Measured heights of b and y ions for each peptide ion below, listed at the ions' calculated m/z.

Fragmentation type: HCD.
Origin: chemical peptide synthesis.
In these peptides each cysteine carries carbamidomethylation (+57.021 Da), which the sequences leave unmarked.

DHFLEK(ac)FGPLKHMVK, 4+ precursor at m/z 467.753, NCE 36
147.11 [360] y1;
246.18 [110] y2;
253.09 [830] b2;
257.64 [20] y4++;
284.84 [30] y7+++;
377.22 [100] y3;
378.23 [30] y6++;
400.16 [1000] b3;
426.76 [340] y7++;
455.27 [260] y8++;
513.25 [300] b4;
514.28 [230] y4;
528.80 [110] y9++;
613.86 [30] y10++;
642.29 [220] b5;
642.38 [160] y5;
755.46 [120] y6;
812.39 [90] b6;
852.51 [60] y7;
909.53 [60] y8;
1056.60 [10] y9

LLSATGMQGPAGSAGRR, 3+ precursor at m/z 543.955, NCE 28
227.18 [90] b2;
314.21 [20] b3;
414.73 [20] y9++;
478.75 [20] y10++;
544.27 [80] y11++;
572.79 [100] y12++;
623.31 [150] y13++;
658.83 [100] y14++;
702.34 [1000] y15++;
758.89 [90] y16++

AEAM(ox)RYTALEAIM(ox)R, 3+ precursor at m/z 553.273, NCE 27
175.12 [100] y1;
201.09 [560] b2;
218.12 [50] y3++;
253.64 [50] y4++;
272.12 [70] b3;
288.13 [20] b5++;
318.16 [30] y5++;
322.15 [170] y2;
369.67 [50] b6++;
374.70 [200] y6++;
410.22 [30] y7++;
419.16 [10] b4;
420.19 [290] b7++;
435.24 [360] y3;
455.71 [330] b8++;
506.28 [880] y4;
512.25 [180] b9++;
575.26 [40] b5;
576.77 [130] b10++;
612.29 [50] b11++;
620.33 [60] y10++;
635.32 [980] y5;
693.85 [150] y11++;
729.37 [1000] y12++;
738.32 [50] b6;
748.40 [330] y6;
793.89 [110] y13++;
819.44 [190] y7;
839.37 [140] b7;
910.41 [510] b8;
920.49 [40] y8;
1023.49 [110] b9;
1152.54 [20] b10

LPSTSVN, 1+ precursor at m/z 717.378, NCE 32
133.06 [190] y1;
211.14 [670] b2;
232.13 [270] y2;
298.18 [390] b3;
399.22 [470] b4;
420.21 [210] y4;
486.26 [650] b5;
585.32 [530] b6;
604.29 [1000] y6

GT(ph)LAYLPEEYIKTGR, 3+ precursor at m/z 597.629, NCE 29
175.12 [20] y1;
232.14 [10] y2;
287.69 [20] y5++;
333.19 [60] y3;
352.13 [10] b3;
369.22 [30] y6++;
423.16 [20] b4;
433.74 [50] y7++;
461.28 [100] y4;
498.26 [10] y8++;
546.79 [1000] y9++;
574.37 [70] y5;
603.33 [350] y10++;
684.86 [220] y11++;
720.38 [320] y12++;
737.43 [60] y6;
776.92 [40] y13++;
866.47 [70] y7;
995.52 [40] y8;
1092.57 [250] y9;
1205.65 [20] y10

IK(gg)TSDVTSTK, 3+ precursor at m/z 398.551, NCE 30
147.11 [260] y1;
218.62 [50] y4++;
248.16 [300] y2;
330.17 [30] b5++;
335.19 [500] y3;
356.23 [180] b2;
436.24 [1000] y4;
457.28 [80] b3;
535.31 [170] y5;
650.34 [130] y6;
659.34 [500] b5;
737.37 [90] y7;
758.40 [50] b6;
838.42 [50] y8

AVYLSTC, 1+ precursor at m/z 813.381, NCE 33
171.11 [250] b2;
179.05 [500] y1;
280.10 [400] y2;
334.18 [1000] b3;
367.13 [120] y3;
480.21 [40] y4;
534.29 [30] b5;
643.28 [30] y5

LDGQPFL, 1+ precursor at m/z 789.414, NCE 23
229.12 [30] b2;
279.17 [20] y2;
376.22 [1000] y3;
414.20 [280] b4;
504.28 [10] y4;
511.25 [50] b5;
561.30 [20] y5;
658.32 [140] b6;
676.33 [20] y6

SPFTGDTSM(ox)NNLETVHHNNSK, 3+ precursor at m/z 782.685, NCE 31
147.11 [70] y1;
185.09 [1000] b2;
234.14 [110] y2;
332.16 [630] b3;
348.19 [80] y3;
368.68 [110] y6++;
418.21 [70] y7++;
433.21 [290] b4;
462.23 [490] y4;
468.74 [90] y8++;
599.29 [710] y5;
703.84 [220] y12++;
706.30 [70] b7;
736.35 [940] y6;
777.36 [100] y13++;
820.88 [260] y14++;
835.42 [290] y7;
871.40 [500] y15++;
928.91 [280] y16++;
936.46 [640] y8;
957.42 [980] y17++;
999.93 [130] b18++;
1007.95 [970] y18++;
1065.51 [750] y9;
1081.48 [600] y19++;
1178.59 [130] y10;
1292.63 [120] y11;
1406.68 [110] y12

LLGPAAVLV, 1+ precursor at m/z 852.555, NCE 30
227.18 [60] b2;
231.17 [50] y2;
284.20 [190] b3;
381.25 [40] b4;
452.29 [410] b5;
523.32 [660] b6;
569.37 [150] y6;
622.39 [1000] b7;
626.39 [160] y7;
735.48 [170] b8;
739.47 [40] y8

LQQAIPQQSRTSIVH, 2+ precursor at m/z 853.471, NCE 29
156.08 [280] y1;
242.15 [190] b2;
255.15 [100] y2;
368.23 [10] y3;
370.21 [180] b3;
441.25 [430] b4;
554.33 [120] b5;
576.81 [100] y10++;
633.35 [20] y11++;
669.86 [10] b12++;
732.90 [50] y13++;
796.93 [10] y14++;
799.44 [30] y7;
927.50 [20] y8;
1055.56 [20] y9;
1152.61 [1000] y10;
1265.70 [70] y11;
1336.73 [60] y12;
1451.80 [40] b13;
1464.79 [40] y13;
1550.86 [90] b14

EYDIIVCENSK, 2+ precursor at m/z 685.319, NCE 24
147.11 [10] y1;
234.14 [30] y2;
293.11 [80] b2;
348.19 [50] y3;
408.14 [310] b3;
425.21 [20] y7++;
477.23 [80] y4;
481.75 [20] y8++;
521.22 [210] b4;
634.31 [100] b5;
637.26 [490] y5;
733.38 [30] b6;
736.33 [1000] y6;
849.41 [960] y7;
962.50 [160] y8;
1077.52 [340] y9

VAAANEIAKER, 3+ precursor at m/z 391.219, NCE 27
171.11 [240] b2;
175.12 [140] y1;
242.15 [20] b3;
304.16 [60] y2;
308.69 [20] y5++;
373.21 [40] y6++;
430.24 [310] y7++;
432.26 [100] y3;
465.75 [450] y8++;
501.27 [1000] y9++;
503.29 [410] y4;
536.79 [870] y10++;
616.38 [280] y5;
745.42 [140] y6;
859.46 [140] y7;
930.50 [60] y8